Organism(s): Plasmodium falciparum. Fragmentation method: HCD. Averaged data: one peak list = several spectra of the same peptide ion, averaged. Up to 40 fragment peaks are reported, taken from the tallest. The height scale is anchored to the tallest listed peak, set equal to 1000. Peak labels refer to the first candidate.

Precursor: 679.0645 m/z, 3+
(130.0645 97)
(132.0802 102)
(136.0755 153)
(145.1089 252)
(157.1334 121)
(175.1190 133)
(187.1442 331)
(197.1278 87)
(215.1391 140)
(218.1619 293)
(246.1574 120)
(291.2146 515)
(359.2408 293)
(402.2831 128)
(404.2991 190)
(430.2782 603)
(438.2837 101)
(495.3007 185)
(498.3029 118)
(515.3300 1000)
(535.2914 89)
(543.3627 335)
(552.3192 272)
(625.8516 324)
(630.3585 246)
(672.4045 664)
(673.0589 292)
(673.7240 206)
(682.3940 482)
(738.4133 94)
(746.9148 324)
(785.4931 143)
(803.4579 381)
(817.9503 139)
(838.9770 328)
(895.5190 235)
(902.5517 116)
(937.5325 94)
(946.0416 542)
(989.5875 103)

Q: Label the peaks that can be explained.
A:
515.3300,y4
672.4045,b5
430.2782,b3
682.3940,y10^2
803.4579,y12^2
543.3627,b4
838.9770,y13^2
746.9148,y11^2
625.8516,y9^2
359.2408,b2
218.1619,a1
673.0589,precursor-H2O^3
552.3192,y8^2
145.1089,cleaved tag
630.3585,y5
895.5190,y14^2
495.3007,y7^2
785.4931,b6
817.9503,b12^2
175.1190,y1
402.2831,a3
246.1574,b1
498.3029,y4-NH3
902.5517,y6
989.5875,y7

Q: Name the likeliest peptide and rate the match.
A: {"(itraq4)-TLAIELFNSK(itraq4)DNLIR": 0.99}

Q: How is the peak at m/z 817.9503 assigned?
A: mz=817.9503; ion=b12^2; description=the first 12 residues (TLAIELFNSKDN), charge 2+

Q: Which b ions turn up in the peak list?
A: b1, b2, b3, b4, b5, b6 and b12.

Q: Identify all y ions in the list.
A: y1, y4, y5, y6, y7, y8, y9, y10, y11, y12, y13 and y14.